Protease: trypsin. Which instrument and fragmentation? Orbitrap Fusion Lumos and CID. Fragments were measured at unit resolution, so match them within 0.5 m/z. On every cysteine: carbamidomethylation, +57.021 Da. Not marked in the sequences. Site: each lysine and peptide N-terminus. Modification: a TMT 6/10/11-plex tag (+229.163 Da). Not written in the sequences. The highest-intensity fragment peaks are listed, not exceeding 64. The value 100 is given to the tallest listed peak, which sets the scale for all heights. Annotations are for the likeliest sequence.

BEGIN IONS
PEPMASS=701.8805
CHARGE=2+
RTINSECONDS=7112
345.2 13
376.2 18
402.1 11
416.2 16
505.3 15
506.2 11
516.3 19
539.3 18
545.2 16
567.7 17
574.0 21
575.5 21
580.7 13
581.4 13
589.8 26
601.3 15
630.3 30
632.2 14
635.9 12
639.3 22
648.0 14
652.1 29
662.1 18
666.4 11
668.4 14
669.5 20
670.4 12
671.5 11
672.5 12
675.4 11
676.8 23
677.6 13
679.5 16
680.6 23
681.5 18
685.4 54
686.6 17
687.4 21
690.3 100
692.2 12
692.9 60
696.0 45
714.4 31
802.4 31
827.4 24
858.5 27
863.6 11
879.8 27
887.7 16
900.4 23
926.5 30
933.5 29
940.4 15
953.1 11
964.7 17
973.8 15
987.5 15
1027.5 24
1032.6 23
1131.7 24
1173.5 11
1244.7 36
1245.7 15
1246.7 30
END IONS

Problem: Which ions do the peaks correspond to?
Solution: 601.3 -> y5 | 858.5 -> y8 +SAV | 987.5 -> y9 +E | 416.2 -> b2 +GE | 545.2 -> b3 +E | 632.2 -> b4 +S | 802.4 -> b6 +AV | 933.5 -> b7 +M | 1032.6 -> b8 +V | 1131.7 -> b9 +V | 685.4 -> b5-H2O | 675.4 -> a5 | 692.9 -> precursor-H2O 2+ | 686.6 -> b5-H2O M+1

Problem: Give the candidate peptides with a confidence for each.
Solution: GEESAVMVVPR
Confidence: 99%

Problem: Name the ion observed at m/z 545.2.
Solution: That peak, m/z 545.2, is b3: the first 3 residues (GEE), charge 1+.